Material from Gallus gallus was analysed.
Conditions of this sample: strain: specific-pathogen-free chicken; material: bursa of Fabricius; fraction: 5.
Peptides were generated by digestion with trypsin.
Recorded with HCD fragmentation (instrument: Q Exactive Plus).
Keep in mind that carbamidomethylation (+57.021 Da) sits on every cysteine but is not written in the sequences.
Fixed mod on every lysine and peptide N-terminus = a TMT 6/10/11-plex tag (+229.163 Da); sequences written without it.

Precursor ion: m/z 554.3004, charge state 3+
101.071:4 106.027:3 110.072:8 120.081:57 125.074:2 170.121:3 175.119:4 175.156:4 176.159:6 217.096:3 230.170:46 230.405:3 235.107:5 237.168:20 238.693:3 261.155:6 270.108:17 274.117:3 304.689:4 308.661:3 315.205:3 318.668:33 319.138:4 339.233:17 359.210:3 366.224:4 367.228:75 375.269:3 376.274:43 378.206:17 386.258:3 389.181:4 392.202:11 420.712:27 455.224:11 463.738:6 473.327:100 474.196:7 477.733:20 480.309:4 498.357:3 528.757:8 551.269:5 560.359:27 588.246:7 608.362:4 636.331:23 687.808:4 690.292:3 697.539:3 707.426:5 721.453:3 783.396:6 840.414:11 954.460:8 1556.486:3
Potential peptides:
1) HPGDFGNFSPK | confident
Molecular formula: C71[13C]8H115N17[15N]2O20; Calculated monoisotopic mass: 1659.8775 Da; Precursor mass error: +1.1 ppm; Share of listed intensity explained: 81%; Protein match: Superoxide dismutase [Cu-Zn] (SOD3, A0A8V0YC78); Location: 142-152; Taxon: Gallus gallus
Explained peaks: 376.274 [y1+]; 473.327 [y2+]; 237.168 [y2++]; 560.359 [y3+]; 707.426 [y4+]; 367.228 [b1+]; 261.155 [b3++]; 636.331 [b4+]; 318.668 [b4++]; 783.396 [b5+]; 392.202 [b5++]; 840.414 [b6+]; 420.712 [b6++]; 954.460 [b7+]; 477.733 [b7++]; 551.269 [b8++]; 339.233 [a1+]; 217.096 [int FS-H2O]; 235.107 [int FS]; 270.108 [int PGD]; 319.138 [int FGN]; 474.196 [int PGDFG]; 110.072 [Imm-H]; 120.081 [Imm-F]; 230.170 [cleaved tag]